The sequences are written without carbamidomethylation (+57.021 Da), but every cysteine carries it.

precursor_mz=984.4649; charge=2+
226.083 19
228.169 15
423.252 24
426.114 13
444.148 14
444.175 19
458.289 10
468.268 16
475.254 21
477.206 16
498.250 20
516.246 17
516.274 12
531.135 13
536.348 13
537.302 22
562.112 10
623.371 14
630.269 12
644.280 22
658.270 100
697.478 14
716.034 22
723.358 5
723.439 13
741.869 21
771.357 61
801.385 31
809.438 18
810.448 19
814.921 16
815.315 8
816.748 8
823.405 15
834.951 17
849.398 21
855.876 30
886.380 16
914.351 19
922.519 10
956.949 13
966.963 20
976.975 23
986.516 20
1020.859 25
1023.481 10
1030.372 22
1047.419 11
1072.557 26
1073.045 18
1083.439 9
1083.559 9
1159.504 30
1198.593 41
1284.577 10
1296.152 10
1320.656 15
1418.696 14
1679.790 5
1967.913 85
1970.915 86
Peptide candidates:
- NEAEDVIDCLGESIYIK (confident, 99%)
Modified residues: only the fixed ones
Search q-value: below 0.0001
Protein: PKD domain containing protein (Fjoh_0757, A5FLY5)
Residues: 23-39
Measured neutral mass: 1966.915 Da
Residues whose order the peaks leave open: N1-E4, D5-V6, G11-E12, Y15-K17
Labelled peaks: 226.083 is b2-H2O, 423.252 is y3, 444.175 is b4, 536.348 is y4, 623.371 is y5, 658.270 is b6, 771.357 is b7, 809.438 is y7, 810.448 is y7+i, 886.380 is b8, 922.519 is y8, 1159.504 is b10

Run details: The sample is from Flavobacterium johnsoniae. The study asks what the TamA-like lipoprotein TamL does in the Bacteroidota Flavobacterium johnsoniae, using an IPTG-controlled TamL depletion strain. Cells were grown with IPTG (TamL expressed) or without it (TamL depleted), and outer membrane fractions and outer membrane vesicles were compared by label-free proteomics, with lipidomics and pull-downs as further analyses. Conditions of this sample: medium: CYE medium. Proteolysis: trypsin. The spectra were recorded on timsTOF Pro.